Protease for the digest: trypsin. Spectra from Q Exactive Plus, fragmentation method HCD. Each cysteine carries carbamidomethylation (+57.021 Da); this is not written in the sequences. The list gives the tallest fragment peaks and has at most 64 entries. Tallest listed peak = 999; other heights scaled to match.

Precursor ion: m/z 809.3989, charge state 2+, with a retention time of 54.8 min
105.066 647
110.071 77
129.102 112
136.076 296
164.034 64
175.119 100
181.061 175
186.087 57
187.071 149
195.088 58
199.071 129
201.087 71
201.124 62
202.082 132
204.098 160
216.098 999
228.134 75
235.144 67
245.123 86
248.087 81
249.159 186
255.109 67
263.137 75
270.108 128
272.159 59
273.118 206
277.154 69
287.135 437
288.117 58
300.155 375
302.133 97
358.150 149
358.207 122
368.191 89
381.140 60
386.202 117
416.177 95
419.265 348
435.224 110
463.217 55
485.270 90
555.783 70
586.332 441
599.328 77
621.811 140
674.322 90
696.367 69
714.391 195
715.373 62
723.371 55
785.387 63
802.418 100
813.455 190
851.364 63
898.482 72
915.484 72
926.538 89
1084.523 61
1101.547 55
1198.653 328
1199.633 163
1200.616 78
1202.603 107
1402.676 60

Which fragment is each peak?
ion	m/z
y2 +NA	204.10
y6	674.32
y7 +K	802.42
y11	1202.60
y13 +AE	1402.68
b2 +SQ	216.10
b3 +A	287.14
b4 +E	416.18
y2-H2O	186.09
y2-NH3	187.07
y3-NH3	300.16
y4-NH3	463.22
y7-NH3	785.39
y8-NH3	898.48
y10-NH3	1084.52
b2-NH3	199.07
b3-NH3	270.11
internal-ETG	288.12
internal-AET	302.13
internal-GHY	358.15
imm(H)	110.07
imm(Y)	136.08

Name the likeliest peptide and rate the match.
SQAETGEIKGHYLNA (prob. 99%)

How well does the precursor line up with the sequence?
Expected m/z 809.3970; deviation +2.3 ppm.

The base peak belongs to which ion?
At m/z 216.098 the ion is b2, which denotes the first 2 residues (SQ), charge 1+.

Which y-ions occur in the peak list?
y2, y6, y7, y11 and y13.